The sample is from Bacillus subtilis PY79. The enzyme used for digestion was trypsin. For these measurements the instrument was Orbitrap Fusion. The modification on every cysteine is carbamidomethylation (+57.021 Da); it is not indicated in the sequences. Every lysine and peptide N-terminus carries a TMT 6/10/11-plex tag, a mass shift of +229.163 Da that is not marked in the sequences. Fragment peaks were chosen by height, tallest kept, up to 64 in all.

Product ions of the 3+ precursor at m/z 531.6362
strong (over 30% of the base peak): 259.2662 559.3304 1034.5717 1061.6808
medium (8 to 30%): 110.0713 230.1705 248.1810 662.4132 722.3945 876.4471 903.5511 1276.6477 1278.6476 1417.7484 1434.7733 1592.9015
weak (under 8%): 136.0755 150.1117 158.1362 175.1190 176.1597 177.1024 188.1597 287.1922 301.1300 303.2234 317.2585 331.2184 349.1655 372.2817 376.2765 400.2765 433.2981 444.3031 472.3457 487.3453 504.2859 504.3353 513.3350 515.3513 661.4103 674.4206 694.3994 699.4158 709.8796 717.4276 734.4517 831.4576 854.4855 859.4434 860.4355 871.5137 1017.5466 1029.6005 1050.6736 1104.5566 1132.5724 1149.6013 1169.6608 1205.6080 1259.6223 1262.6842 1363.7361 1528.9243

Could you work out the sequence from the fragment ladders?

Taking the precursor at m/z 531.6362 with its charge of 3+, we get a neutral mass of 1591.887 Da.

y series, C-terminal residue first, counted from water plus a proton (19.018):
y1 175.1190: +156.1012 = R
y? 734.4517: +559.3327 = residues not identified by this step
y? 871.5137: +137.0620 = H
y? 1034.5717: +163.0580 = Y
y? 1149.6013: +115.0296 = D
y? 1262.6842: +113.0829 = L/I
End of the y ladder to MH+: 330.21 = T with the terminal +229.16

Series: b; read from: N-terminus; start: a proton (1.007):
b1 331.2184: +330.2111 = T with the terminal +229.16
b2 444.3031: +113.0847 = L/I
b3 559.3304: +115.0273 = D
b4 722.3945: +163.0641 = Y
b5 859.4434: +137.0489 = H
(MH+ - H2O) less the final b ion: 715.44 = residues not identified by this step

Partial sequence: TLDYH<559.3327>R. Any L could be I.

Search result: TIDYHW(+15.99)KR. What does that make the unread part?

Gap 559.3327 -> W(+15.99)K(+229.16) (559.332)
Calculated mass 1591.888 Da; observed 1591.887 Da.

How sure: 0.90
Explained peaks: 175.12 y1; 734.45 y3; 871.51 y4; 1034.57 y5; 1149.60 y6; 1262.68 y7; 331.22 b1; 444.30 b2; 559.33 b3; 722.39 b4; 859.44 b5; 515.35 y2-17; 717.43 y3-17; 854.49 y4-17; 1017.55 y5-17; 1132.57 y6-17; 303.22 a1; 694.40 a4; 831.46 a5; 1592.90 precursor; 110.07 imm(H); 136.08 imm(Y); 230.17 cleaved tag